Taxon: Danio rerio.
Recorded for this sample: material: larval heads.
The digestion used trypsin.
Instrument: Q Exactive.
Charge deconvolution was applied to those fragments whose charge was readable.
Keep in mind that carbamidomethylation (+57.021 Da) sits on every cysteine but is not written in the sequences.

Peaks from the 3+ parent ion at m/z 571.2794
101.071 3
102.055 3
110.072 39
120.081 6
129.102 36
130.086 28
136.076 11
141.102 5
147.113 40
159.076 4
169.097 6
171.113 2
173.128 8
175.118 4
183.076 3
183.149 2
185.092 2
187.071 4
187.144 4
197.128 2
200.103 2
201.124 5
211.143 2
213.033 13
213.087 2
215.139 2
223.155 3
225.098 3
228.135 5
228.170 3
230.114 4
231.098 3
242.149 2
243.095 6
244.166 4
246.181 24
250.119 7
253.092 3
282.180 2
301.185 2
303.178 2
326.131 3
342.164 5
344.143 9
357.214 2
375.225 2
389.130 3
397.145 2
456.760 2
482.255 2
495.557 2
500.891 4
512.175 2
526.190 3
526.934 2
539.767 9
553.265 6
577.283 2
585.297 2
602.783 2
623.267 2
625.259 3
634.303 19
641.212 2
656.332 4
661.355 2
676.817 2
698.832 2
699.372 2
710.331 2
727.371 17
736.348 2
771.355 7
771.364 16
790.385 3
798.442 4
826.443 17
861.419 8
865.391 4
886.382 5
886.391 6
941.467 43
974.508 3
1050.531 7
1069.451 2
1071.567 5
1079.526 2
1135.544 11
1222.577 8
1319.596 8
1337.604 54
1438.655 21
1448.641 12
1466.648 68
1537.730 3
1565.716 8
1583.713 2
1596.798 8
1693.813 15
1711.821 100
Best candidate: DALREAAVDHGSDEVK
Chance of being right: 99%
PTMs: none | Formula: C70H114N22O28 | Intensity explained: 74% | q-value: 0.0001 | Source protein: T-complex protein 1 subunit beta (cct2, Q6PBW6)
Peak assignments: 147.113 -> y1, 246.181 -> y2, 375.225 -> y3, 577.283 -> y5, 634.303 -> y6, 771.364 -> y7, 886.391 -> y8, 1596.798 -> y15, 187.071 -> b2, 585.297 -> b5, 656.332 -> b6, 727.371 -> b7, 826.443 -> b8, 941.467 -> b9, 539.767 -> b10²⁺, 1135.544 -> b11, 1222.577 -> b12, 1337.604 -> b13, 1466.648 -> b14, 1565.716 -> b15, 129.102 -> y1-H2O, 130.086 -> y1-NH3, 228.170 -> y2-H2O, 357.214 -> y3-H2O, 790.385 -> y15-NH3²⁺, 602.783 -> b12-H2O²⁺, 1319.596 -> b13-H2O, 1448.641 -> b14-H2O, 159.076 -> a2, 699.372 -> a7, 798.442 -> a8, 1438.655 -> a14, 1537.730 -> a15, 1711.821 -> precursor, 171.113 -> internal AV, 225.098 -> internal DH-CO, 242.149 -> internal AAV, 253.092 -> internal DH, 344.143 -> internal DEV, 389.130 -> internal GSDE, 397.145 -> internal DHGS, 102.055 -> imm(E), 110.072 -> imm(H)